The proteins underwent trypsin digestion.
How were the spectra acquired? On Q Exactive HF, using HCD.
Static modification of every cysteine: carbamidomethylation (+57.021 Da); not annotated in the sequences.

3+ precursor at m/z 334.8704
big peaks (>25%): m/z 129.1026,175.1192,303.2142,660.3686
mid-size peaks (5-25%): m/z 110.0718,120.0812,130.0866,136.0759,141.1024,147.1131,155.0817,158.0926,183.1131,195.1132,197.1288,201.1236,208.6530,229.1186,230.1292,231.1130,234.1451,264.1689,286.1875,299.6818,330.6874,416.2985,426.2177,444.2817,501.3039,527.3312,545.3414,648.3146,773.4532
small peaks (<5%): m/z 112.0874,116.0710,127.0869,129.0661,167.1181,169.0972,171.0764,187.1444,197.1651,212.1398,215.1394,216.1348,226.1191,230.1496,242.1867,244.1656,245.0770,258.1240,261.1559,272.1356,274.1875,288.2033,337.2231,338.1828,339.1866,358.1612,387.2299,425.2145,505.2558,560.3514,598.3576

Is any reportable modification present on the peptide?
No.

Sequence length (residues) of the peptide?
8 amino acid residues.

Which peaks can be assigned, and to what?
112.0874 is immonium R-NH3; 158.0926 is y1-NH3; 175.1192 is y1; 208.6530 is y3++; 212.1398 is b2-H2O; 230.1496 is b2; 264.1689 is y4-H2O++; 286.1875 is y2-NH3; 303.2142 is y2; 330.6874 is y5++; 358.1612 is internal LDE; 387.2299 is y6++; 416.2985 is y3; 527.3312 is y4-H2O; 545.3414 is y4; 660.3686 is y5; 773.4532 is y6

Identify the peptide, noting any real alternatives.
1. TKLDELKR - 95%

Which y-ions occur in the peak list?
y1, y2, y3, y4, y5 and y6.